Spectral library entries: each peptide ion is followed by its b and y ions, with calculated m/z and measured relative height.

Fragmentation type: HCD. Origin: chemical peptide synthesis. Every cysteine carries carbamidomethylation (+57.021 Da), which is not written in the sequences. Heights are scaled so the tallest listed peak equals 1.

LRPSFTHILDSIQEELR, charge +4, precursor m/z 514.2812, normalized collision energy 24
634.343|1.000 "b11^2"
674.347|0.440 "y5"
546.288|0.400 "y4"
590.827|0.190 "b10^2"
337.677|0.110 "y5^2"
417.246|0.100 "y3"
690.885|0.100 "b12^2"
288.203|0.070 "y2"
423.231|0.070 "b11^3"
476.772|0.060 "b8^2"
533.314|0.060 "b9^2"
754.915|0.060 "b13^2"
175.119|0.050 "y1"
420.230|0.040 "b7^2"
394.219|0.010 "y6^2"
819.436|0.010 "b14^2"

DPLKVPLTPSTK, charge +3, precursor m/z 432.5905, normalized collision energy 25
432.245|1.000 "y4"
533.293|0.340 "y5"
216.626|0.290 "y4^2"
325.697|0.220 "b6^2"
553.334|0.220 "b5"
763.471|0.190 "b7"
743.430|0.140 "y7"
372.219|0.100 "y7^2"
432.763|0.100 "b8^2"
335.193|0.090 "y3"
650.387|0.090 "b6"
147.113|0.080 "y1"
454.266|0.080 "b4"
213.087|0.070 "b2"
248.160|0.070 "y2"
267.150|0.070 "y5^2"
326.171|0.060 "b3"
542.342|0.060 "y10^2"
382.239|0.040 "b7^2"
646.377|0.040 "y6"
864.519|0.040 "b8"
485.800|0.030 "y9^2"
842.498|0.030 "y8"
590.869|0.020 "y11^2"

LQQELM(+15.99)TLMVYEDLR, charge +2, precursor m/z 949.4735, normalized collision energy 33
288.203|1.000 "y2"
925.445|0.730 "y7"
242.150|0.690 "b2"
695.336|0.630 "y5"
1139.577|0.530 "y9"
794.404|0.400 "y6"
1038.529|0.360 "y8"
370.208|0.270 "b3"
1286.612|0.260 "y10"
499.251|0.230 "b4"
175.119|0.220 "y1"
532.273|0.170 "y4"
1399.696|0.170 "y11"
403.230|0.160 "y3"
1528.739|0.130 "y12"
612.335|0.070 "b5"
1656.797|0.070 "y13"
759.371|0.030 "b6"
860.418|0.030 "b7"
892.932|0.020 "y14^2"
1104.543|0.010 "b9"

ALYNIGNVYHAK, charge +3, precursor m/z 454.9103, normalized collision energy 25
589.801|1.000 "y10^2"
185.128|0.690 "b2"
788.405|0.630 "y7"
508.270|0.320 "y9^2"
518.272|0.300 "y4"
901.489|0.280 "y8"
451.248|0.270 "y8^2"
394.706|0.190 "y7^2"
355.209|0.180 "y3"
218.150|0.150 "y2"
731.383|0.120 "y6"
617.341|0.110 "y5"
646.343|0.080 "y11^2"
462.235|0.070 "b4"
147.113|0.060 "y1"
1015.532|0.060 "y9"
348.192|0.040 "b3"
366.195|0.040 "y6^2"
309.174|0.030 "y5^2"
259.640|0.020 "y4^2"
575.319|0.020 "b5"
746.383|0.010 "b7"